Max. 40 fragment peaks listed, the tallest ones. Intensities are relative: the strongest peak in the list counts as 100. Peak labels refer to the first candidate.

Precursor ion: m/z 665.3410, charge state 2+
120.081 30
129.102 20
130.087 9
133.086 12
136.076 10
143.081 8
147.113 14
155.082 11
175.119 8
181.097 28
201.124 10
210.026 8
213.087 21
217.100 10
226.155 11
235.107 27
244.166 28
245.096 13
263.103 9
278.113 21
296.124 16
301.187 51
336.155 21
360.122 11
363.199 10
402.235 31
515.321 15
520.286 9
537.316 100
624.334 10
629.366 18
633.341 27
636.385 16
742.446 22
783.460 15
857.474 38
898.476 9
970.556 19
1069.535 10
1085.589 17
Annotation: {"129.102": "y1-H2O", "130.087": "y1-NH3", "147.113": "y1", "181.097": "b2-CH4SO", "217.100": "a2", "226.155": "y2-H2O", "244.166": "y2", "245.096": "b2", "296.124": "b3-CH4SO", "301.187": "y3", "360.122": "b3", "402.235": "y4", "515.321": "y5", "629.366": "y6", "633.341": "precursor-CH4SO^2+", "742.446": "y7", "857.474": "y8", "970.556": "y9", "1085.589": "y10"}
Candidate: M[Oxidation]PDIDLNLTGPK
Confidence in the match: 99%
Modified residues: oxidation on M1 | Molecular formula: C57H96N14O20S | Calculated mass: 1328.6646 Da | Mass error: +2.1 ppm | Intensity explained: 51% | From protein: Neuroblast differentiation-associated protein AHNAK (AHNAK, Q09666) | Taxon: Homo sapiens | Measured neutral mass: 1328.667 Da | Stretches of unproven order: M1-P2

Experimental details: The sample is from Homo sapiens. Experimental condition: material: primary macrophages; treatment: influenza A virus infection (H3N2 Udorn); time: 6 h; extract: phosphopeptide enrichment (iron affinity); method: Q Exactive positive DDA top10 HCD, 110 min gradient. The peptide ions were fragmented by HCD.